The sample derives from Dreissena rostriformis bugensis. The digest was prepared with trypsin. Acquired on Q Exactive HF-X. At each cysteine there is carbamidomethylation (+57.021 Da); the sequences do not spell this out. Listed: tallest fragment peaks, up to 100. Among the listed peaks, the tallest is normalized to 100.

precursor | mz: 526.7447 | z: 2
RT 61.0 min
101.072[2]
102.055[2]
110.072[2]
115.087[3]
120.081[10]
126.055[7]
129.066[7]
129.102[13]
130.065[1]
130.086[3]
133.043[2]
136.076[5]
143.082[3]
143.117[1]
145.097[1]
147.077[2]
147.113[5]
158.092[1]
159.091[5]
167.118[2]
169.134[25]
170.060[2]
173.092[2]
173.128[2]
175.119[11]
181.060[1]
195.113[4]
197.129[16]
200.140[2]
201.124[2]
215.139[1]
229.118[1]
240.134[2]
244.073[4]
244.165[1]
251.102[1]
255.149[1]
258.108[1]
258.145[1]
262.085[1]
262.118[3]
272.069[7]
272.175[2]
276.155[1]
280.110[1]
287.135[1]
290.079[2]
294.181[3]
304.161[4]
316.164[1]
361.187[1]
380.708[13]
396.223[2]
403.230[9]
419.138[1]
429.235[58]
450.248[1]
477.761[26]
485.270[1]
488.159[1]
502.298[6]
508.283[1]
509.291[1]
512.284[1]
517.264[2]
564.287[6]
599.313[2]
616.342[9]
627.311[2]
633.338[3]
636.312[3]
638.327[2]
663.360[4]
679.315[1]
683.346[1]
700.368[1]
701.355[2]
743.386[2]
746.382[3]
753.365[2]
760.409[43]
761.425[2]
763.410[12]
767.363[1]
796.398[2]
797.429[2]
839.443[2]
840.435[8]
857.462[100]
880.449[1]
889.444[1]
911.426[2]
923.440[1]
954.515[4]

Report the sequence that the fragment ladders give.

Converting the precursor at m/z 526.7447 (2+) to neutral mass gives 1051.475 Da.

y-ion series, C-terminus onward, starting at 19.018 (water plus a proton):
y1 175.119: +156.101 = R
y2 304.161: +129.042 = E
y3 403.230: +99.069 = V
y4 502.298: +99.068 = V
y5 616.342: +114.044 = N
y6 763.410: +147.068 = F
y7 923.440: +160.030 = C(+57.02)
Intact peptide (MH+) less the final y ion: 129.04 = E

Peptide: ECFNVVER | calculated mass: 1051.476 Da.

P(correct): 99%
Explained peaks: 102.055 = a1+ | 120.081 = immonium F | 133.043 = immonium C(cam) | 158.092 = y1-NH3+ | 175.119 = y1+ | 262.085 = a2+ | 272.069 = b2-H2O+ | 287.135 = y2-NH3+ | 290.079 = b2+ | 304.161 = y2+ | 403.230 = y3+ | 419.138 = b3-H2O+ | 485.270 = y4-NH3+ | 502.298 = y4+ | 599.313 = y5-NH3+ | 616.342 = y5+ | 746.382 = y6-NH3+ | 763.410 = y6+ | 923.440 = y7+
Likely co-fragmented peptide: VPPPVNQFR (2+, m/z 527.29): 197.129 = b2+ | 294.181 = b3+ | 450.248 = y3+ | 564.287 = y4+ | 663.360 = y5+ | 760.409 = y6+ | 857.462 = y7+ | 954.515 = y8+